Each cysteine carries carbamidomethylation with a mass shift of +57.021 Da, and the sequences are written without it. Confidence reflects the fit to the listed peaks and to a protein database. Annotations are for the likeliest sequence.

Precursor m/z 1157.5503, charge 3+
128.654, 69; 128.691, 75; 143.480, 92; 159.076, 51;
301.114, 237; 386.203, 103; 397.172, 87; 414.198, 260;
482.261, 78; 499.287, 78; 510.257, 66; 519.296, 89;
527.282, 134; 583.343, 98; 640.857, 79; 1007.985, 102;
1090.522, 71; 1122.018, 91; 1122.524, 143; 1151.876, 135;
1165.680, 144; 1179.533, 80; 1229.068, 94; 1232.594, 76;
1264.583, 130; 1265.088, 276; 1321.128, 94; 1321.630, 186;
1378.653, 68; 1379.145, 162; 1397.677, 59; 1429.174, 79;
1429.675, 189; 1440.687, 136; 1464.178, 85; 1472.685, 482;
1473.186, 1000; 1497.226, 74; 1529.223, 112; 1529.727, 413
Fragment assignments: b3+ = 301.11, a4+ = 386.20, b4-NH3+ = 397.17, b4+ = 414.20, a5+ = 499.29, b5-NH3+ = 510.26, y10++ = 519.30, b5+ = 527.28, y11++ = 583.34, y12++ = 640.86, y20++ = 1122.02, y20++ 13C = 1122.52, prec-NH3+++ = 1151.88, y11+ = 1165.68, y21++ = 1179.53, y22++ = 1229.07, y23-CH4SO++ = 1232.59, y23++ = 1264.58, y23++ 13C = 1265.09, y24++ = 1321.13, y24++ 13C = 1321.63, y25++ = 1378.65, y25++ 13C = 1379.15, y26++ = 1429.17, y26++ 13C = 1429.68, y27-CH4SO++ = 1440.69, y27-NH3++ = 1464.18, y27++ = 1472.69, y27++ 13C = 1473.19, y28-CH4SO++ = 1497.23, y28++ = 1529.22
What it could be:
1. NAN[Deamidated]LISTDIAVDNDVNM[Oxidation]EEDDKPGPSRPATVR [about even, 60%]
2. N[Deamidated]ANLISTDIAVDNDVNM[Oxidation]EEDDKPGPSRPATVR [less likely, 25%]
3. other [less likely, 15%]
The peaks do not settle the modification site.
From protein: Condensin complex subunit capg-1 (capg-1, G5EFJ4); Protein positions: 1055-1086; Protein's organism: Caenorhabditis elegans; Neutral mass: 3469.629 Da

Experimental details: Species sampled: Caenorhabditis elegans. Sample details: treatment: BS3 cross-linking; dose: 0.5 mM BS3; extract: in-gel trypsin digest of cross-linked bands. The digestion used trypsin. Acquired on Orbitrap Ascend.